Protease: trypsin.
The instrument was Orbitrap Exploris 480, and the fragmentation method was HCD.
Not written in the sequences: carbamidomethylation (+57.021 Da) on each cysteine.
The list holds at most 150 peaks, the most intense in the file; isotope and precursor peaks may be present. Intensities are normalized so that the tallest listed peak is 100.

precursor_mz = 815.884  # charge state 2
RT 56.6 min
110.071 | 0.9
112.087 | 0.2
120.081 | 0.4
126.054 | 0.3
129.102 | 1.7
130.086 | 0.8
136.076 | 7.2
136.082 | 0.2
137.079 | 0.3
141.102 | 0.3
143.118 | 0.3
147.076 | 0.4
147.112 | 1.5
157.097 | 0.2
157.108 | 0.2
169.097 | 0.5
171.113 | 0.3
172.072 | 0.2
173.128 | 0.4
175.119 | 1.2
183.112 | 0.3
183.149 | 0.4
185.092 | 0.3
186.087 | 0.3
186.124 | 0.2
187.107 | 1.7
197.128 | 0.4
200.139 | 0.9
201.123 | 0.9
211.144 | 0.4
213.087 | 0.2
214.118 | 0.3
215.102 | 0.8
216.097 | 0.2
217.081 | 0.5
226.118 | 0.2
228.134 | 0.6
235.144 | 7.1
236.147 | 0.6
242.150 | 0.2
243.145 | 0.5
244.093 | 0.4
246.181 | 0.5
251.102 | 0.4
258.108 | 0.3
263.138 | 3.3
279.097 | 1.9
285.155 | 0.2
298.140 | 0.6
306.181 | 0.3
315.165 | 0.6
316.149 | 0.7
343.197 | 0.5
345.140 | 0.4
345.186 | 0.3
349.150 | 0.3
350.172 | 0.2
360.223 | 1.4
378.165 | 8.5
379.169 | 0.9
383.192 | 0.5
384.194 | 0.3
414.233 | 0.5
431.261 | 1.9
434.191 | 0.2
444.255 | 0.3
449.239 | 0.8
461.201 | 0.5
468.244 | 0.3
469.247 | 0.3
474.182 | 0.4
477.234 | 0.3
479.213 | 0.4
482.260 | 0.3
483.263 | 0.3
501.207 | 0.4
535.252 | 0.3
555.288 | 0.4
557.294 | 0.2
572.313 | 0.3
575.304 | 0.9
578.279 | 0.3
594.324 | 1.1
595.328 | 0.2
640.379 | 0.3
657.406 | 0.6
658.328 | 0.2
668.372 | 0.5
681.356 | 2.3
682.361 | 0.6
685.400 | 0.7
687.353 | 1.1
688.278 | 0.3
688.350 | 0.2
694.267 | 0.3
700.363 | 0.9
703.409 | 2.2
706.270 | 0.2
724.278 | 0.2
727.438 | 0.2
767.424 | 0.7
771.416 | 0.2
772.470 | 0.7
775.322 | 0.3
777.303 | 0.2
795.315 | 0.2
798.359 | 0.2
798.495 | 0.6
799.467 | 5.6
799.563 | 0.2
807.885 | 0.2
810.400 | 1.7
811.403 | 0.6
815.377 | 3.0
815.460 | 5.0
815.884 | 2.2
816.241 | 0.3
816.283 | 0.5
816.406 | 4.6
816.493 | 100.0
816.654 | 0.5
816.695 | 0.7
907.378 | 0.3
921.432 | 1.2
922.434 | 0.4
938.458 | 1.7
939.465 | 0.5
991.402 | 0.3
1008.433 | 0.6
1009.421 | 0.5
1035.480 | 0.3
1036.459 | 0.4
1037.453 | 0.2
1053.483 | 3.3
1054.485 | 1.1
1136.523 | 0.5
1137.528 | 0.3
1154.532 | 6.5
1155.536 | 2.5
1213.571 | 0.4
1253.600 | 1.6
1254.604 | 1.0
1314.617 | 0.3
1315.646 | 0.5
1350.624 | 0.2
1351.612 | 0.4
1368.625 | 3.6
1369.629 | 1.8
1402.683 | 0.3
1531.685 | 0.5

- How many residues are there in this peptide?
  Residues: 14.

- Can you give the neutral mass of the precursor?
  1629.753 Da. Working: subtract the proton mass 1.00728 from the m/z, then multiply by 2.

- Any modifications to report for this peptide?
  Nope.

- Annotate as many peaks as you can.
  y1-H2O 129.102, y1-NH3 130.086, imm Y 136.076, imm Y iso1 137.079, y1 147.112, internal-VT-CO 173.128, internal-VT-H2O 183.112, internal-AN 186.087, internal-NV-CO 186.124, internal-DV-CO 187.107, internal-VT 201.123, internal-NV 214.118, internal-DV 215.102, internal-DQ-CO 216.097, internal-TD 217.081, a2 235.144, a2 iso1 236.147, internal-DQ 244.093, y2 246.181, internal-SY 251.102, internal-QE 258.108, b2 263.138, internal-YD 279.097, internal-ANV 285.155, internal-DVT-H2O 298.140, internal-DVT 316.149, y3-NH3 343.197, internal-TDQ 345.140, internal-YAN 349.150, a3 350.172, y3 360.223, b3 378.165, b3 iso1 379.169, y4-NH3 414.233, y4 431.261, a4 449.239, internal-TDQE 474.182, b4 477.234, internal-YDVT 479.213, b5 578.279, y5 594.324, y5 iso1 595.328, y6 681.356, y6 iso1 682.361, y7 810.400, y7 iso1 811.403, prec^2+ 815.884, y8-NH3 921.432, y8-NH3 iso1 922.434, y8 938.458, y8 iso1 939.465, y9-H2O 1035.480, y9-NH3 1036.459, y9 1053.483, y9 iso1 1054.485, y10-H2O 1136.523, y10-H2O iso1 1137.528, y10 1154.532, y10 iso1 1155.536, y11 1253.600, y11 iso1 1254.604, y12-H2O 1350.624, y12-NH3 1351.612, y12 1368.625, y12 iso1 1369.629, y13 1531.685

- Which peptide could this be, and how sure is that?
  1. VYDVTDQESYANVK, confident

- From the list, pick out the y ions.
  y1, y2, y3, y4, y5, y6, y7, y8, y9, y10, y11, y12 and y13.

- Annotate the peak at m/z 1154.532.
  The ion observed at m/z 1154.532 is y10. It represents the last 10 residues (TDQESYANVK), charge 1+.

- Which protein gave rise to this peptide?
  Ras-related protein Rab-1B (RAB1B, Q2HJH2), residues 87 to 100; it is shared, with other genes numbering 1.

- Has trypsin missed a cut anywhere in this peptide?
  Missed cleavages: none.